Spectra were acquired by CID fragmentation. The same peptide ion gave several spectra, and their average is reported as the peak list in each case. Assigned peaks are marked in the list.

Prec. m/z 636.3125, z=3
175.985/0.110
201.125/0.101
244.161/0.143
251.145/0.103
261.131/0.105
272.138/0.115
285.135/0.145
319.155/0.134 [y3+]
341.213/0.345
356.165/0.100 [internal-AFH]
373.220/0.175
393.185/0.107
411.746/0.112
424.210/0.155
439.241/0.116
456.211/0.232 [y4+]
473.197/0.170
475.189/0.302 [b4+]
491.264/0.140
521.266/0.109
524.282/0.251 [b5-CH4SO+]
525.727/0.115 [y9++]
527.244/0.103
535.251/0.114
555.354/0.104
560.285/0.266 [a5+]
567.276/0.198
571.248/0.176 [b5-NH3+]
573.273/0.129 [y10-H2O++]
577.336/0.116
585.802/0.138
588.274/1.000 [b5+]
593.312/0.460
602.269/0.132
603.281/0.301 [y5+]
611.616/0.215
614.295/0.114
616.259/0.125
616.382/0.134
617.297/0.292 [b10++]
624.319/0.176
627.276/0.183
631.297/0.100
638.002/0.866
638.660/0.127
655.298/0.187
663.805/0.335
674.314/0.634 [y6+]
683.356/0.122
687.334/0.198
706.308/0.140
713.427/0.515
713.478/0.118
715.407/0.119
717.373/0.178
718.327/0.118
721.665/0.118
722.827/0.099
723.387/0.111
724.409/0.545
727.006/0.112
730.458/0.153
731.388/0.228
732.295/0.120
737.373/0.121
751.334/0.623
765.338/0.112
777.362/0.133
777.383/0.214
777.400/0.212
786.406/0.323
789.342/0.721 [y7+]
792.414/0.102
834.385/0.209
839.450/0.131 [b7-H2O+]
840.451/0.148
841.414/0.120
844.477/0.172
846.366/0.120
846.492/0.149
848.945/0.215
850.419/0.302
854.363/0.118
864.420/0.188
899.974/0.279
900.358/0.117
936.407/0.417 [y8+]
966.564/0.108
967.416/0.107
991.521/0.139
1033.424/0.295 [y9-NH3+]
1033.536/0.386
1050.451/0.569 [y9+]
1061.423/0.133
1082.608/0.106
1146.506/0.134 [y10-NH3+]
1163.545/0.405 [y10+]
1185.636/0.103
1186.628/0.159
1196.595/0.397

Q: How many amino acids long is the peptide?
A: Number of residues: 16.

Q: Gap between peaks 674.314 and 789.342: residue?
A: For a gap of 115.028, the match is aspartate (D), with residue mass 115.027.

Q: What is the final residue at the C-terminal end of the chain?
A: That is lysine (K).

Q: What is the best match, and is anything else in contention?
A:
- M(ox)VNNIRLNFDAFHGDK (confidence 0.99)

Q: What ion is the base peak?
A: The peak at m/z 588.274 comes from b5+, that is, the first 5 residues (MVNNI), charge 1+.

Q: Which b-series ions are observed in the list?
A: b4, b5 and b10.

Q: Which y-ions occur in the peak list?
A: y3, y4, y5, y6, y7, y8, y9 and y10.